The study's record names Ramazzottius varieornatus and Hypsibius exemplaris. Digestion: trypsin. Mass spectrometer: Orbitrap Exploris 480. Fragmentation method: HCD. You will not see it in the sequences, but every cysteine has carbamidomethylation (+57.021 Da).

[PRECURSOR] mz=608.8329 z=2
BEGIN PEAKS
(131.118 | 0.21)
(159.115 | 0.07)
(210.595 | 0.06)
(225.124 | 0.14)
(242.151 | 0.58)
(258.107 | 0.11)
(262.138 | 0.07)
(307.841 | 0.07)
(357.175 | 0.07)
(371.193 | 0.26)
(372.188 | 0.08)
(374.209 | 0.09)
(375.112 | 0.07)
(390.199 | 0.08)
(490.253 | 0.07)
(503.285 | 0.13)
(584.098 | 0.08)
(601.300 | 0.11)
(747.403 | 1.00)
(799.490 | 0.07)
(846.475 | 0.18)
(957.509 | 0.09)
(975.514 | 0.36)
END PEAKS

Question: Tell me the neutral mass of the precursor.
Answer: The expression (m/z − 1.00728) × 2 evaluates to 1215.651 Da.

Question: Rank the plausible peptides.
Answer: LQEVPFLQDK
Estimated confidence: 0.99

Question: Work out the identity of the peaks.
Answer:
b2-NH3: 225.124
b2: 242.151
int QE: 258.107
y2: 262.138
int QEV: 357.175
b3: 371.193
y3-H2O: 372.188
y6(2+): 374.209
y3: 390.199
y4: 503.285
int PFLQD: 601.300
y6: 747.403
y7: 846.475
y8-H2O: 957.509
y8: 975.514

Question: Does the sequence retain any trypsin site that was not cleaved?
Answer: Zero missed sites.

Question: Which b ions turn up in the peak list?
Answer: b2 and b3.

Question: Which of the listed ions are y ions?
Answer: y2, y3, y4, y6, y7 and y8.

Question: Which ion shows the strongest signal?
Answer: Peak at m/z 747.403, assigned y6: the last 6 residues (PFLQDK), charge 1+.